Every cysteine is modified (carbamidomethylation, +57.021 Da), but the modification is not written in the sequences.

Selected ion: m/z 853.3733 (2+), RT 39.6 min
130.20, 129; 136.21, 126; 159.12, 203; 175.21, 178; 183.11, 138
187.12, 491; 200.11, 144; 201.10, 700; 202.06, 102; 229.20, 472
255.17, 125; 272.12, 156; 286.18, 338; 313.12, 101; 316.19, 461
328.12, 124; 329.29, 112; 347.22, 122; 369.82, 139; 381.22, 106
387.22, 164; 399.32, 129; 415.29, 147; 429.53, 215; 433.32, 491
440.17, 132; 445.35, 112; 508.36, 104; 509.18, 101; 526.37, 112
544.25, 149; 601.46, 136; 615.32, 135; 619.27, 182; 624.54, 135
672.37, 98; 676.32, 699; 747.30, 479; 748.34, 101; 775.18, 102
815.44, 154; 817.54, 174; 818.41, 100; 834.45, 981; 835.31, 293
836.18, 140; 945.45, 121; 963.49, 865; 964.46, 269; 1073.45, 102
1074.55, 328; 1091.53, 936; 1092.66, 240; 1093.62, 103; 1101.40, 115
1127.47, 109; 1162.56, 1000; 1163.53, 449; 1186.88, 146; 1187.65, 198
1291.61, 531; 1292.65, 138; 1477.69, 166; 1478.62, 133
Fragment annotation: y1 175.21; y4 433.32; y5 619.27; y6 676.32; y7 747.30; y8 834.45; y9 963.49; y10 1091.53; y11 1162.56; y12 1291.61; y14 1477.69; b2 229.20; b3 286.18; b5 544.25; b6 615.32; y2-NH3 272.12; y9-H2O 945.45; b5-H2O 526.37; a2 201.10; a4 387.22; b4 or y4-H2O 415.29; W immonium 159.12; y7+i 748.34; y8+i 835.31; y9+i 964.46; y10+i 1092.66; y11+i 1163.53; y12+i 1292.65; y14+i 1478.62
Peptide matches:
  DLGEEAQESAGWGSNR (near certain, 99%)
Chemical formula: C69H104N22O29; Theoretical neutral mass: 1704.7340 Da; Intensity explained: 67%; Backbone bonds with an ion: 12 of 15; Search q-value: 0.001; Residues the ladder does not order: D1-L2, G13-N15

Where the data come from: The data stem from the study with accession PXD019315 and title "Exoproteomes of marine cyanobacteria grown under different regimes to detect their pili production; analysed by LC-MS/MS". The biological material was derived from Synechococcus sp. Sample details: strain: WH7803; genotype: wild type; medium: ASW medium. Digestion of the proteins employed trypsin. Fragmentation: HCD; instrument: Orbitrap Fusion. Fragment m/z values are accurate only to about 0.5.